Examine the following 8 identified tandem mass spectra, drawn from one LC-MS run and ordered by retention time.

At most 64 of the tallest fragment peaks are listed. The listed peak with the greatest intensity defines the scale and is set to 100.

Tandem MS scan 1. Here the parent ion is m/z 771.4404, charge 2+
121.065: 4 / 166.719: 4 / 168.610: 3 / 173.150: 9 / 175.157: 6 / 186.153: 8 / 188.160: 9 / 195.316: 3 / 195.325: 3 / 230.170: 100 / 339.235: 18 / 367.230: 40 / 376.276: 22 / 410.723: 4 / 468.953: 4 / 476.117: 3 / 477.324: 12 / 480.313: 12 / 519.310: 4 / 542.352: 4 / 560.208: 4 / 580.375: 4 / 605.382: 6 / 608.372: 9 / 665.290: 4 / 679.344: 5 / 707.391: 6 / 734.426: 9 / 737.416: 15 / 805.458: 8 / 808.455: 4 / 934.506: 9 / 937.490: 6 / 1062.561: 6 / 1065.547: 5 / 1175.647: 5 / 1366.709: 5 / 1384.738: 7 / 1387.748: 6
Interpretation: [TMT6plex]-HLQEAEQTK[TMT6plex]
Probability: 0.99
Other possibilities: n/a
Error: +3.1 ppm | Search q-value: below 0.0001 | Protein match: Importin-9 (Ipo9, Q91YE6)
Fragment matches: cleaved tag at 230.170 | a(1) at 339.235 | b(1) at 367.230 | y(1) at 376.276 | y(2) at 477.324 | b(2) at 480.313 | a(3) at 580.375 | y(3) at 605.382 | b(3) at 608.372 | y(4) at 734.426 | b(4) at 737.416 | y(5) at 805.458 | b(5) at 808.455 | y(6) at 934.506 | b(6) at 937.490 | y(7) at 1062.561 | b(7) at 1065.547 | y(8) at 1175.647

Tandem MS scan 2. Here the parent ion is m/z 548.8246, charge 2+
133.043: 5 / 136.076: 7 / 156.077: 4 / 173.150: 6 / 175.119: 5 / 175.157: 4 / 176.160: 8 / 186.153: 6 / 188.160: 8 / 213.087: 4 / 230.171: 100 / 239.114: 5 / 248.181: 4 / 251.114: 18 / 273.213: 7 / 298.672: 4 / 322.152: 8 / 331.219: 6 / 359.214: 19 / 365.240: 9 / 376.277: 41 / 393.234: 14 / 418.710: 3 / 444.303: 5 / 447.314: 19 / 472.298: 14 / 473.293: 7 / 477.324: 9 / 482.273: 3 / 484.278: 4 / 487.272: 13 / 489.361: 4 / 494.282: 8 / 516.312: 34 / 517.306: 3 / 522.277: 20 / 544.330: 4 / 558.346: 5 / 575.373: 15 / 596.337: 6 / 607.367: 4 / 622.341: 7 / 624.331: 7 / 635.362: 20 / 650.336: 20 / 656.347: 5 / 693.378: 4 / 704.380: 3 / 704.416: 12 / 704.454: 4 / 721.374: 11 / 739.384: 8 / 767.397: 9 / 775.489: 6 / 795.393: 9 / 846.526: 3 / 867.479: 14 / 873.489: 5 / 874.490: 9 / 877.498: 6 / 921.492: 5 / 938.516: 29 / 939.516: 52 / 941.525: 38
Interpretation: [Acetyl]-AHAASQLK[TMT6plex]
Probability: 0.90
Other possibilities: n/a
Error: +9.7 ppm | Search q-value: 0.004 | Protein match: Brain-specific ankyrin-G (ANK3, Q9WUD7)
Fragment matches: cleaved tag at 230.171 | b(2) at 251.114 | b(3) at 322.152 | y(1) at 376.277 | y(2) at 489.361 | y(4) at 704.454 | y(5) at 775.489 | y(6) at 846.526

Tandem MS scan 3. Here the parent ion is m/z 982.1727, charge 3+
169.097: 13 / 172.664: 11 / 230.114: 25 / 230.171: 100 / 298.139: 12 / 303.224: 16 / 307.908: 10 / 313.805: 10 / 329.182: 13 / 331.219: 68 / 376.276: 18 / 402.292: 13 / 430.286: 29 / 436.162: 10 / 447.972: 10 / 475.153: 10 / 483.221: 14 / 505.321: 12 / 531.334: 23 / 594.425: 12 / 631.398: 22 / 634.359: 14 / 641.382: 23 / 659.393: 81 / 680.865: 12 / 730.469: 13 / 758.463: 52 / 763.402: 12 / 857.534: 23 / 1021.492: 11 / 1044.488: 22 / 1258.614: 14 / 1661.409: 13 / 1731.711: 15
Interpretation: [TMT6plex]-TVTQVVPAEGQENGQREEEEEK[TMT6plex]
Probability: 0.99
Other possibilities: n/a
Error: +4.6 ppm | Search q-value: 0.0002 | Protein match: Apoptotic chromatin condensation inducer in the nucleus (Acin1, Q9JIX8)
Fragment matches: int. PA at 169.097 | int. TQ at 230.114 | cleaved tag at 230.171 | int. PAE at 298.139 | a(1) at 303.224 | int. VTQ at 329.182 | b(1) at 331.219 | y(1) at 376.276 | a(2) at 402.292 | b(2) at 430.286 | int. PAEGQ at 483.221 | y(2) at 505.321 | b(3) at 531.334 | a(4) at 631.398 | y(3) at 634.359 | b(4)-H2O at 641.382 | b(4) at 659.393 | a(5) at 730.469 | b(5) at 758.463 | y(4) at 763.402 | b(6) at 857.534 | y(6) at 1021.492 | y(16)++ at 1044.488

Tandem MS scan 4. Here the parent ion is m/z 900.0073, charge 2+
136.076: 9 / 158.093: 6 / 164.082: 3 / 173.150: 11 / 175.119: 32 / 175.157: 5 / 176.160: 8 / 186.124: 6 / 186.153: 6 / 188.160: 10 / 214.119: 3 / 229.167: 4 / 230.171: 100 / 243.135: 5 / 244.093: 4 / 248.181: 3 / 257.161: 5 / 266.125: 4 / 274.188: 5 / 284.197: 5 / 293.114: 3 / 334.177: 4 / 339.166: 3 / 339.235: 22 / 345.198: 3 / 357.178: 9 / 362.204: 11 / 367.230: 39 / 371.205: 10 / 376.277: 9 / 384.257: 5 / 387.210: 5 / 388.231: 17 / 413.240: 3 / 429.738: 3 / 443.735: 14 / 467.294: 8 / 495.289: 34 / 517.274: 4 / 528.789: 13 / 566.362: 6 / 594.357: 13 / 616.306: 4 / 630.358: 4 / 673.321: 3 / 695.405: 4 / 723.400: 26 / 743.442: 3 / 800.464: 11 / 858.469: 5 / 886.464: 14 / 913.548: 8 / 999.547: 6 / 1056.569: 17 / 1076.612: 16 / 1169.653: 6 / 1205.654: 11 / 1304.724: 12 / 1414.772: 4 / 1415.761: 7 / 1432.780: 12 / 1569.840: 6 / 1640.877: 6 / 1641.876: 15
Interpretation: [TMT6plex]-HQVEYLGLLENVR
Probability: 0.99
Other possibilities: n/a
Error: +3.3 ppm | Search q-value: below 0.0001
Fragment matches: imm(Y) at 136.076 | y(1)-NH3 at 158.093 | y(1) at 175.119 | int. NV-CO at 186.124 | int. NV at 214.119 | cleaved tag at 230.171 | int. LE at 243.135 | int. EN at 244.093 | y(2)-NH3 at 257.161 | y(2) at 274.188 | int. LGL at 284.197 | int. EY at 293.114 | int. YLG at 334.177 | int. QVE-H2O at 339.166 | a(1) at 339.235 | int. QVE at 357.178 | b(1) at 367.230 | y(3)-NH3 at 371.205 | y(3) at 388.231 | int. GLLE at 413.240 | a(2) at 467.294 | b(2) at 495.289 | y(4) at 517.274 | b(7)++ at 528.789 | a(3) at 566.362 | b(3) at 594.357 | y(5) at 630.358 | a(4) at 695.405 | b(4) at 723.400 | y(6) at 743.442 | y(7) at 800.464 | a(5) at 858.469 | b(5) at 886.464 | y(8) at 913.548 | b(6) at 999.547 | b(7) at 1056.569 | y(9) at 1076.612 | b(8) at 1169.653 | y(10) at 1205.654 | y(11) at 1304.724 | y(12)-H2O at 1414.772 | y(12)-NH3 at 1415.761 | y(12) at 1432.780

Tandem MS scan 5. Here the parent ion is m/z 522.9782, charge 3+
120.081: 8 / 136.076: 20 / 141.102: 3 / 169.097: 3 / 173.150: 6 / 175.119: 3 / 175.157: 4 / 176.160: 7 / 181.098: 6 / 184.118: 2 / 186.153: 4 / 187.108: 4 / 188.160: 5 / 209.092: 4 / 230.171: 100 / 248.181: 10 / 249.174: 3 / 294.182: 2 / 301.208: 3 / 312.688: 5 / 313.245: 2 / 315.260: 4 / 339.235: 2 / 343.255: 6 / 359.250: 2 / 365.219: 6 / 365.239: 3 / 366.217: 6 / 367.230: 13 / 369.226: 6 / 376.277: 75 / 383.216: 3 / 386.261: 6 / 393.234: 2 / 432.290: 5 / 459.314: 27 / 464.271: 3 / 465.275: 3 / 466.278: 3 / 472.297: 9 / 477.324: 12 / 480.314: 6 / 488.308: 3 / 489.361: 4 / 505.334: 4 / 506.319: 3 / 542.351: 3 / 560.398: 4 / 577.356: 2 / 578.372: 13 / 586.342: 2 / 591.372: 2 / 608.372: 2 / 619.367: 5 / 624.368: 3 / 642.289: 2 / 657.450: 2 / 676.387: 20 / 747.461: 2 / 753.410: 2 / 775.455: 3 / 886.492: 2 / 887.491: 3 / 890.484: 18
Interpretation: [TMT6plex]-IEFGVDVTTK[TMT6plex]
Probability: 0.99
Other possibilities: n/a
Error: +3.6 ppm | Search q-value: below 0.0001 | Protein match: Bifunctional phosphoribosylaminoimidazole carboxylase/phosphoribosylaminoimidazole succinocarboxamide synthetase (Paics, Q9DCL9)
Fragment matches: imm(F) at 120.081 | cleaved tag at 230.171 | a(1) at 315.260 | b(1) at 343.255 | y(1)-NH3 at 359.250 | y(1) at 376.277 | y(2)-H2O at 459.314 | b(2) at 472.297 | y(2) at 477.324 | y(3) at 578.372 | a(3) at 591.372 | b(3) at 619.367 | b(4) at 676.387 | a(5) at 747.461 | b(5) at 775.455 | b(6) at 890.484

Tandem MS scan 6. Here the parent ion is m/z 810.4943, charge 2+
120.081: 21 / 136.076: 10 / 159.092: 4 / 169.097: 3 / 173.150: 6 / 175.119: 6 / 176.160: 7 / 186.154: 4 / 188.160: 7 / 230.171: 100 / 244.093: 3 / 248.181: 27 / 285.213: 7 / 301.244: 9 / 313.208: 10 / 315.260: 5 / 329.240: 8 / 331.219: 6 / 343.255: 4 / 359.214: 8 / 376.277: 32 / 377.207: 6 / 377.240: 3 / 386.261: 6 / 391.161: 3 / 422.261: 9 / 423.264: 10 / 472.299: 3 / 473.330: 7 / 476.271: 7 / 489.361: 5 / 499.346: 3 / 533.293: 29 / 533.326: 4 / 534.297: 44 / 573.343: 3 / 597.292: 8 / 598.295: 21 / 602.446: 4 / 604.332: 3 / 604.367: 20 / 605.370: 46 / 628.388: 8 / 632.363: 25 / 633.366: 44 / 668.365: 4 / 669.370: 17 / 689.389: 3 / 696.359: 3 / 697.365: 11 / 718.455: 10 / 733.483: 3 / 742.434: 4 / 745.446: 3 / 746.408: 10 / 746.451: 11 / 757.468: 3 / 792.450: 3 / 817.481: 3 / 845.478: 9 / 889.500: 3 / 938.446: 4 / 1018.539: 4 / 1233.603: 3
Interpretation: [TMT6plex]-VGIENFELLK[TMT6plex]
Probability: 0.90
Other possibilities: n/a
Error: +2.5 ppm | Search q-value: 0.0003 | Protein match: Ribosomal protein S6 kinase alpha-5 (Rps6ka5, Q8C050)
Fragment matches: imm(F) at 120.081 | cleaved tag at 230.171 | a(1) at 301.244 | b(1) at 329.240 | y(1) at 376.277 | b(2) at 386.261 | y(2) at 489.361 | b(3) at 499.346 | y(3) at 602.446 | b(4) at 628.388 | b(5) at 742.434 | b(6) at 889.500 | b(7) at 1018.539

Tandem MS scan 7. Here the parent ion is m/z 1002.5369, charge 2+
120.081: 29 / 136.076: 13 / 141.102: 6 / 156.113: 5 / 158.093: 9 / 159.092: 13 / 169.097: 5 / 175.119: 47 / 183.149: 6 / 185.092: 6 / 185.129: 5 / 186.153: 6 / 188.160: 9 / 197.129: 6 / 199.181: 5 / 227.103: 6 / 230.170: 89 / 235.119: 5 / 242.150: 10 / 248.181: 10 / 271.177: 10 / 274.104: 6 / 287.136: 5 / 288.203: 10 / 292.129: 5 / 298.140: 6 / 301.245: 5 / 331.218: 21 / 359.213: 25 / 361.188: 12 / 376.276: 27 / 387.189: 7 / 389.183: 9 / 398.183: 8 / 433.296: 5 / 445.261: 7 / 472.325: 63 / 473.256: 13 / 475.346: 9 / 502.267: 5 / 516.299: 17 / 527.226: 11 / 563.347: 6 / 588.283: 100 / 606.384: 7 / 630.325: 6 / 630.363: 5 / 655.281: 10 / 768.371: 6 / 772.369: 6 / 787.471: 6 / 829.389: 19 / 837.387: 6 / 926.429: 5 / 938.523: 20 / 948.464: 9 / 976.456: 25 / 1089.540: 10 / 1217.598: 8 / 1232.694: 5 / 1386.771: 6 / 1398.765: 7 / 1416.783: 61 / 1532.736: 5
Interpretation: [TMT6plex]-ENDPSGFLQISDALIR
Probability: 0.99
Other possibilities: n/a
Error: +3.3 ppm | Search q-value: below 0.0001 | Protein match: E3 ubiquitin-protein ligase TRIM9 (Trim9, Q8C7M3)
Fragment matches: imm(F) at 120.081 | y(1)-NH3 at 158.093 | y(1) at 175.119 | int. PS at 185.092 | int. AL at 185.129 | cleaved tag at 230.170 | int. LQ at 242.150 | y(2)-NH3 at 271.177 | int. SDA at 274.104 | y(2) at 288.203 | int. SGF at 292.129 | a(1) at 331.218 | b(1) at 359.213 | int. ISDA at 387.189 | int. PSGF at 389.183 | a(2) at 445.261 | y(4) at 472.325 | b(2) at 473.256 | int. PSGFL at 502.267 | b(3) at 588.283 | int. PSGFLQ at 630.325 | b(5) at 772.369 | y(7) at 787.471 | b(6) at 829.389 | a(7) at 948.464 | b(7) at 976.456 | b(8) at 1089.540 | b(9) at 1217.598 | y(11) at 1232.694 | y(13)-H2O at 1398.765 | y(13) at 1416.783 | b(12) at 1532.736

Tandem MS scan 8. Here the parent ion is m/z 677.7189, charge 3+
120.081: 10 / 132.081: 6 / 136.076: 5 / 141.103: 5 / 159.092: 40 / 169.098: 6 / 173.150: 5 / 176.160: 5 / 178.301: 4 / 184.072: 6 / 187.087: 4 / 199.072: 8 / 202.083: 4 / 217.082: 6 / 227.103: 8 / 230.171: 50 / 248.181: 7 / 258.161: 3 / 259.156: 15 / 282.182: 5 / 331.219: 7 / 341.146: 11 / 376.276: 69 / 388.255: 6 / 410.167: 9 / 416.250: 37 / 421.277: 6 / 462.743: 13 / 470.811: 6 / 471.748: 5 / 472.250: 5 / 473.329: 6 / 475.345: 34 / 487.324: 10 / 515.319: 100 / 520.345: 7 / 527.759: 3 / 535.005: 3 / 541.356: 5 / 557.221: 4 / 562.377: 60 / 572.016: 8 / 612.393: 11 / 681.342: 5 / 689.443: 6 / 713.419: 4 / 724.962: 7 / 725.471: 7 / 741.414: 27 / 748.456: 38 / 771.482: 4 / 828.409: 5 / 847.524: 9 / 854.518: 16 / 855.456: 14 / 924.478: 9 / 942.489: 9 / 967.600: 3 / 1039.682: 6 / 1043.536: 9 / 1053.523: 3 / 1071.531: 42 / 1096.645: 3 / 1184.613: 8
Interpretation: [TMT6plex]-WVPENSEIVWSVK[TMT6plex]
Probability: 0.99
Other possibilities: n/a
Error: +5.2 ppm | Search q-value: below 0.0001 | Protein match: AP-1 complex subunit mu-1 (Ap1m1, P35585)
Fragment matches: imm(W) at 159.092 | int. NS-H2O at 184.072 | int. SE-H2O at 199.072 | int. NS at 202.083 | int. SE at 217.082 | int. PE at 227.103 | cleaved tag at 230.171 | int. PEN at 341.146 | y(1) at 376.276 | a(1) at 388.255 | b(1) at 416.250 | y(2) at 475.345 | a(2) at 487.324 | b(2) at 515.319 | int. PENSE at 557.221 | y(3) at 562.377 | a(4) at 713.419 | b(4) at 741.414 | y(4) at 748.456 | y(5) at 847.524 | b(5) at 855.456 | b(6)-H2O at 924.478 | b(6) at 942.489 | a(7) at 1043.536 | b(7)-H2O at 1053.523 | b(7) at 1071.531 | b(8) at 1184.613

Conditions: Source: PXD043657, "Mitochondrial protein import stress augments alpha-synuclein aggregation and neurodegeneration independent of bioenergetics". The sample analysed here came from Mus musculus. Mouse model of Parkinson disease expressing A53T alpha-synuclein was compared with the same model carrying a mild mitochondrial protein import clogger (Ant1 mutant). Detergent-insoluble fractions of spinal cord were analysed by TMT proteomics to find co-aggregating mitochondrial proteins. Conditions of this sample: material: spinal cord, Triton X-100 insoluble fraction; extract: 0.5% Triton X-100 insoluble fraction. Proteolytic enzyme: trypsin. The mass spectrometer was Orbitrap Fusion Lumos.